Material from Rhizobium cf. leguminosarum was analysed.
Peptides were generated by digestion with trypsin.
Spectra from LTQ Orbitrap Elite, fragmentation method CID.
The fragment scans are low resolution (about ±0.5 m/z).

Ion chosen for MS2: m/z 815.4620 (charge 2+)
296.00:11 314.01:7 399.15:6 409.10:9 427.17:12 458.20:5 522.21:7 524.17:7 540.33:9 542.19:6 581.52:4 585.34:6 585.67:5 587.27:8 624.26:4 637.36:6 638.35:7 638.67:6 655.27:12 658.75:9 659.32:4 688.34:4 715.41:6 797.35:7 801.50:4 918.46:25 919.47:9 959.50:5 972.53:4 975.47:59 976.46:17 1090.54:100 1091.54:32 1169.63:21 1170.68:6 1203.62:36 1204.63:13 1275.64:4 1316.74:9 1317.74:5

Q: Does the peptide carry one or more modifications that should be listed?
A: No, nothing to report.

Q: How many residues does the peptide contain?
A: Length: 15 residues.

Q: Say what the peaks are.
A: 399.15 -> a4, 409.10 -> b4-H2O, 427.17 -> b4, 458.20 -> y4, 540.33 -> b5, 587.27 -> y5, 637.36 -> b6-H2O, 638.35 -> b6-NH3, 655.27 -> b6, 658.75 -> y12^2, 715.41 -> y13^2, 918.46 -> y8, 919.47 -> y8 13C, 972.53 -> b9, 975.47 -> y9, 976.46 -> y9 13C, 1090.54 -> y10, 1091.54 -> y10 13C, 1203.62 -> y11, 1204.63 -> y11 13C, 1316.74 -> y12, 1317.74 -> y12 13C

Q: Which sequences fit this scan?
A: ISILIDGPYAELAVR
Conf.: 99%

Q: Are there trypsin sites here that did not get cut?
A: Count: 0.